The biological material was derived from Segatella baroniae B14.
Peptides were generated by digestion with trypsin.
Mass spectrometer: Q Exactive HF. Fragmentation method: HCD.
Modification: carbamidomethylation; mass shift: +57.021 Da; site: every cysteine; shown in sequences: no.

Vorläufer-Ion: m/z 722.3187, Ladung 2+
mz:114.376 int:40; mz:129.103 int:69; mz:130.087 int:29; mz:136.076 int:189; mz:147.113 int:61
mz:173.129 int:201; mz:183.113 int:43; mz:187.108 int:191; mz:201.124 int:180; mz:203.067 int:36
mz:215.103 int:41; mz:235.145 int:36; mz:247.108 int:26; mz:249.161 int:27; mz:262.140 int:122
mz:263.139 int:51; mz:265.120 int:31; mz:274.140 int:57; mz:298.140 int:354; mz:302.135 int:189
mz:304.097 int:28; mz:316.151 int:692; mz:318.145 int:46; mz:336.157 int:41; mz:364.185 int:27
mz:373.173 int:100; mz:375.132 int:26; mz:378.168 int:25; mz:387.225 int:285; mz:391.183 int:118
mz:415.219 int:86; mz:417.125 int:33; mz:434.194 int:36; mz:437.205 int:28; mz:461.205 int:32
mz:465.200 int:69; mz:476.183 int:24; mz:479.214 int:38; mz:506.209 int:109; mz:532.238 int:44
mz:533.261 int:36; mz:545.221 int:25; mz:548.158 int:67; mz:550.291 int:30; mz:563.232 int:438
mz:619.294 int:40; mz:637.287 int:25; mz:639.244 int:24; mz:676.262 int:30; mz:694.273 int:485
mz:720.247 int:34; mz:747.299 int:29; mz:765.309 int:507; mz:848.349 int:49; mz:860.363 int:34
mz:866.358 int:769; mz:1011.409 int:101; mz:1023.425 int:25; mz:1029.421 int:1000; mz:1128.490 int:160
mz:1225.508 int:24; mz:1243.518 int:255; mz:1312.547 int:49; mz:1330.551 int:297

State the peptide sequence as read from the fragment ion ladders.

Precursor m/z 722.3187, charge 2+, neutral mass 1442.623 Da.

From the C-terminus, the y series, with water plus one proton (19.018) as its origin:
y1 147.113: +128.095 = K
y2 262.140: +115.027 = D
y3 391.183: +129.043 = E
y4 506.209: +115.026 = D
y5 563.232: +57.023 = G
y6 694.273: +131.041 = M
y7 765.309: +71.036 = A
y8 866.358: +101.049 = T
y9 1029.421: +163.063 = Y
y10 1128.490: +99.069 = V
y11 1243.518: +115.028 = D
y12 1330.551: +87.033 = S
Interval from the last y ion to the full peptide (MH+): 113.08 = L/I

b series, reading in from the N-terminus, initial value a proton (1.007):
b2 201.124: +200.117 = a gap (could be L/I + S, or T + V, in either order)
b3 316.151: +115.027 = D
b4 415.219: +99.068 = V

The peptide matched here is ISDVYTAMGDEDK; its mass is calculated as 1442.624 Da. The steps do not tell L from I, so the letters chosen there are not shown by the ladders.

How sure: secure, 99%
Fragment assignments:
y9: 1029.421
y8: 866.358
b3: 316.151
y7: 765.309
y6: 694.273
y5: 563.232
b3-H2O: 298.140
y12: 1330.551
a4: 387.225
y11: 1243.518
a2: 173.129
internal DV-CO: 187.108
imm(Y): 136.076
internal SDV: 302.135
b2: 201.124
y10: 1128.490
y2: 262.140
y3: 391.183
y4: 506.209
y9-H2O: 1011.409
y3-H2O: 373.173
b4: 415.219
internal SDVY: 465.200
y1-H2O: 129.103
y1: 147.113
internal VY: 263.139
y8-H2O: 848.349
y12-H2O: 1312.547
internal YTA-H2O: 318.145
b2-H2O: 183.113
internal DV: 215.103
internal YTA: 336.157
internal DVYT: 479.214
internal VY-CO: 235.145
internal SD: 203.067
internal GDED: 417.125
internal YT: 265.120
y6-H2O: 676.262
y1-NH3: 130.087
y7-H2O: 747.299
internal MGD: 304.097
internal VYT: 364.185
internal YT-H2O: 247.108
internal AMGD: 375.132
y5-H2O: 545.221
internal DVY: 378.168
y11-H2O: 1225.508